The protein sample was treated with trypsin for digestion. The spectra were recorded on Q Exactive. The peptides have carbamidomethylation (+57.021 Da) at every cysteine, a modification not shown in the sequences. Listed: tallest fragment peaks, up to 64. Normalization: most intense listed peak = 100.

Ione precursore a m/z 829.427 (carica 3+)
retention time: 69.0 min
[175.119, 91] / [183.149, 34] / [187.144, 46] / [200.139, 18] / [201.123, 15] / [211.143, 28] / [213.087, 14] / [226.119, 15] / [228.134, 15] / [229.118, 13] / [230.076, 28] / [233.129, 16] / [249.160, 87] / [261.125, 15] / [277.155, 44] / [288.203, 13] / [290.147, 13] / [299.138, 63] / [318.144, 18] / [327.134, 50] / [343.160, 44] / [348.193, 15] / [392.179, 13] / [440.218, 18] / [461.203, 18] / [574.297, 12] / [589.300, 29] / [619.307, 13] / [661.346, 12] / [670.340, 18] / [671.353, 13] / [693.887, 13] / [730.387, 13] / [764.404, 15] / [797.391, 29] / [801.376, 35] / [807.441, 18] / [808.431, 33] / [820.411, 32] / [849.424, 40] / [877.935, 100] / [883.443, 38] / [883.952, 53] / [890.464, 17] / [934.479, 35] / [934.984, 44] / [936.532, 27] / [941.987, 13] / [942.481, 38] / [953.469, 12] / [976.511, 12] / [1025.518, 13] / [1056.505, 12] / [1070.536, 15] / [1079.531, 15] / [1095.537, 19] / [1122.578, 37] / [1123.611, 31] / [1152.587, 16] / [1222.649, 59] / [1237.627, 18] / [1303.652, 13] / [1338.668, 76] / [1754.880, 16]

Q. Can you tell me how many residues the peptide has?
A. 21 residues in total.

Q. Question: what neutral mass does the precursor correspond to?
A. M = (m/z − 1.00728) × 3 = 2485.259 Da.

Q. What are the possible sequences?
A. YLDNLIGPYVTDADKQVYKDR, probability 99%

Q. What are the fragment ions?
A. 877.935: y15++; 175.119: y1; 249.160: a2; 1338.668: y11; 277.155: b2; 934.984: y16++ iso1; 343.160: internal LDN; 849.424: y14++; 1122.578: y9; 934.479: y16++; 808.431: y6; 936.532: y7; 1237.627: y10; 318.144: internal GPY; 1754.880: y15; 619.307: b5; 290.147: y2; 392.179: b3; 953.469: b17++

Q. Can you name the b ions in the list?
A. b2, b3, b5 and b17.

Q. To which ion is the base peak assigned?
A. At m/z 877.935: y15++, corresponding to the last 15 residues (GPYVTDADKQVYKDR), charge 2+.

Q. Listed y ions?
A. y1, y2, y6, y7, y9, y10, y11, y14, y15 and y16.